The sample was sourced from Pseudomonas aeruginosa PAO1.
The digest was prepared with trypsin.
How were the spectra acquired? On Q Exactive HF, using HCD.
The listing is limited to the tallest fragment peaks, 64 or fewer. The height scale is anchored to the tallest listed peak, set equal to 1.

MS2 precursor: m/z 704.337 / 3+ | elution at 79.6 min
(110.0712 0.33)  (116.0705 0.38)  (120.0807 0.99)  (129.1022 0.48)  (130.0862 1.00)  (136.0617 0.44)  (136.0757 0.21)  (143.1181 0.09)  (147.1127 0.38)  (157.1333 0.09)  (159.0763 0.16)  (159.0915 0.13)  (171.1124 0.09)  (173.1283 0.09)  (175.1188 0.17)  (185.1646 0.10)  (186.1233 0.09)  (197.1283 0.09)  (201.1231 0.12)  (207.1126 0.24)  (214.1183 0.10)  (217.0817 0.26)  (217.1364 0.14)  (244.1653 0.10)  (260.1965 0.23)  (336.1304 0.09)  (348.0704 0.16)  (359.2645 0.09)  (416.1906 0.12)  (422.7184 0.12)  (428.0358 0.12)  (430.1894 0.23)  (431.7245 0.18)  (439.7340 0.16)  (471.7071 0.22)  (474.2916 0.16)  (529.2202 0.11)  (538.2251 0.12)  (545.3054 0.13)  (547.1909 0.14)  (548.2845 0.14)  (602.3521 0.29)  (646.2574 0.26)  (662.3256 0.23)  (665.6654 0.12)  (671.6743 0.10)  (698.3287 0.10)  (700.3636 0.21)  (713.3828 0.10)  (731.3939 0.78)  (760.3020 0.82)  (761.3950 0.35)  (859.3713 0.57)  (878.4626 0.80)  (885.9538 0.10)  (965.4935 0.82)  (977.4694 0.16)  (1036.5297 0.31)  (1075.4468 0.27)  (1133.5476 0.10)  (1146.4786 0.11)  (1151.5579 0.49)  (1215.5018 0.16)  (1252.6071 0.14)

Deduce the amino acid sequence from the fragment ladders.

Converting the precursor at m/z 704.337 (3+) to neutral mass gives 2109.989 Da.

y ladder, read from the C-terminal end, beginning with water plus a proton (19.018):
y1 147.1127: +128.0949 = K
y2 260.1965: +113.0838 = L/I
y3 359.2645: +99.0680 = V
y4 474.2916: +115.0271 = D
y5 602.3521: +128.0605 = Q
y6 731.3939: +129.0418 = E
y7 878.4626: +147.0687 = F
y8 965.4935: +87.0309 = S
y9 1036.5297: +71.0362 = A
y10 1151.5579: +115.0282 = D
y11 1252.6071: +101.0492 = T
Mass difference, last y ion to MH+: 858.39 = unidentified residues

With a proton (1.007) as the starting point, the b ladder from the N-terminus reads:
b ion 547.1909: +546.1836 = unidentified residues
b ion 646.2574: +99.0665 = V
b ion 760.3020: +114.0446 = N
b ion 859.3713: +99.0693 = V
b ion 1075.4468: +216.0755 = a gap that fits C + L/I, or D + T, or E + S (order open)
b ion 1146.4786: +71.0318 = A

These steps get as far as <gap 546.1836>VNVTDASFEQDVLK, leaving the gaps open. Each L may be isoleucine.

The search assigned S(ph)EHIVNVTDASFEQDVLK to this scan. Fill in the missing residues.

546.1836 = S(ph)EHI (calculated 546.184)
Its calculated mass is 2109.962 Da, and the precursor gives 2109.989.

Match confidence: 0.90
Fragment annotation:
110.0712,Imm-H
120.0807,Imm-F
129.1022,y1-H2O
130.0862,y1-NH3
147.1127,y1
159.0763,AS internal
173.1283,VT-CO internal
186.1233,VN-CO internal
201.1231,VT internal
214.1183,VN internal
217.0817,TD internal
260.1965,y2
336.1304,b3-H3PO4
359.2645,y3
430.1894,b7^2
431.7245,b8-H3PO4^2
439.7340,y7^2
471.7071,b8-H2O^2
474.2916,y4
529.2202,b9-H2O^2
538.2251,b9^2
547.1909,b4
548.2845,b5-H3PO4
602.3521,y5
646.2574,b5
662.3256,b6-H3PO4
671.6743,p-H3PO4^3
698.3287,p-H2O^3
713.3828,y6-H2O
731.3939,y6
760.3020,b6
761.3950,b7-H3PO4
859.3713,b7
878.4626,y7
965.4935,y8
977.4694,b9-H3PO4
1036.5297,y9
1075.4468,b9
1133.5476,y10-H2O
1146.4786,b10
1151.5579,y10
1215.5018,b11-H2O
1252.6071,y11